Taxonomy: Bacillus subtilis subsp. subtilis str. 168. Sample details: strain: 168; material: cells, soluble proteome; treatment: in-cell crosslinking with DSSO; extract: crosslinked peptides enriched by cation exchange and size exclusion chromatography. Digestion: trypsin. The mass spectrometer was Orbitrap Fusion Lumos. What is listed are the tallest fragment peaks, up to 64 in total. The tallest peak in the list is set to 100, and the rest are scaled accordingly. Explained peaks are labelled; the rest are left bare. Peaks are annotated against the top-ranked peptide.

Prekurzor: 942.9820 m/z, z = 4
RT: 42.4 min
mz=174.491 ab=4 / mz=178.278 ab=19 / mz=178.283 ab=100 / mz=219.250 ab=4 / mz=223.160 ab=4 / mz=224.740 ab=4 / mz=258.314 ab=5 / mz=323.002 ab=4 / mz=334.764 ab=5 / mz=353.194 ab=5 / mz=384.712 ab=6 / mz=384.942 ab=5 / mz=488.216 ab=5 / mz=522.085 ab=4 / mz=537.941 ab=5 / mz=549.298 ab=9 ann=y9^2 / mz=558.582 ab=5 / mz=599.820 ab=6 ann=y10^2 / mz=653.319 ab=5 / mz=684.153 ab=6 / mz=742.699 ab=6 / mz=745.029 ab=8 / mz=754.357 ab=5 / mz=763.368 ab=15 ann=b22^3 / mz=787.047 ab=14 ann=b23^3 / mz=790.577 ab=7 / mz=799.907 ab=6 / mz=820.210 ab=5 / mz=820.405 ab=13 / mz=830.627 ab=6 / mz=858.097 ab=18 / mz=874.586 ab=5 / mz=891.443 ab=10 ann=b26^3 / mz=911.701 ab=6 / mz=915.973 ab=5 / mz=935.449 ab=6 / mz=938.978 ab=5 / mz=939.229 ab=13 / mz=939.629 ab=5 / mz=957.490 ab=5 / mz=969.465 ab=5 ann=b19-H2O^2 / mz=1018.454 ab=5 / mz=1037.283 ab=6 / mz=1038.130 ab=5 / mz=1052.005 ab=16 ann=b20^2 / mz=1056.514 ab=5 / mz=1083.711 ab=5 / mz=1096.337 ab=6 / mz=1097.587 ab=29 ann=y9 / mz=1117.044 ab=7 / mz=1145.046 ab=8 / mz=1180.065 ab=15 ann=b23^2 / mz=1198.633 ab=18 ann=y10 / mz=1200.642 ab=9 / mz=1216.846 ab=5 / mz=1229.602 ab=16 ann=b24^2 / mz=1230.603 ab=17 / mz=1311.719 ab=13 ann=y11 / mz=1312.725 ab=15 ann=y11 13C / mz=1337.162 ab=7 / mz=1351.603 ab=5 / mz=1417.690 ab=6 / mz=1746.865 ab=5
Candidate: IM[Oxidation]AYRSGGGFGVRLDTGNSFQGAVITPYYDSLLVK [possible]
Neutral mass: 3767.899 Da